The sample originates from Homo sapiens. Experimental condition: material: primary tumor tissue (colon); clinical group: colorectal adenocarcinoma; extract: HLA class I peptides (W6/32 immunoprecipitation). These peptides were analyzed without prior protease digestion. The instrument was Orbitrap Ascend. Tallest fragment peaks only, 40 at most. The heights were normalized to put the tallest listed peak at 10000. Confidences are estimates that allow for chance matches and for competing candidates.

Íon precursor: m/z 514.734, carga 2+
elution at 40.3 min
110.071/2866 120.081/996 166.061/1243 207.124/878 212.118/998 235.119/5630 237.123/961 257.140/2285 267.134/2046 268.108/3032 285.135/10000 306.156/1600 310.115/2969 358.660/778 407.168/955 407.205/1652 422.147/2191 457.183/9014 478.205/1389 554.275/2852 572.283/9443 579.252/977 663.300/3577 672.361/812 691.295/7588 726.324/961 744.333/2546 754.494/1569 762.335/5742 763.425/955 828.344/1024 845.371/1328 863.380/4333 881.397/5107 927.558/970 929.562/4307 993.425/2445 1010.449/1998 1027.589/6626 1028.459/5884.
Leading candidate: FHGDPHATF (high)
PTMs: none
Chemical formula: C48H61N13O13
Residues the ladder does not order: G3-D4, P5-H6
Fragment annotation: {"267.134": "y2 +TF", "572.283": "y5 +PHA", "744.333": "y7 +GD", "881.397": "y8 +H", "285.135": "b2 +FH", "457.183": "b4 +GD", "691.295": "b6 +PH", "762.335": "b7 +A", "863.380": "b8 +T", "554.275": "y5-H2O", "726.324": "y7-H2O", "845.371": "b8-H2O", "257.140": "a2", "663.300": "a6", "1028.459": "prec", "207.124": "int(PH-CO)", "235.119": "int(PH)", "306.156": "int(PHA)", "310.115": "int(HGD)", "407.168": "int(HGDP)", "407.205": "int(PHAT)", "110.071": "immonium H", "120.081": "immonium F"}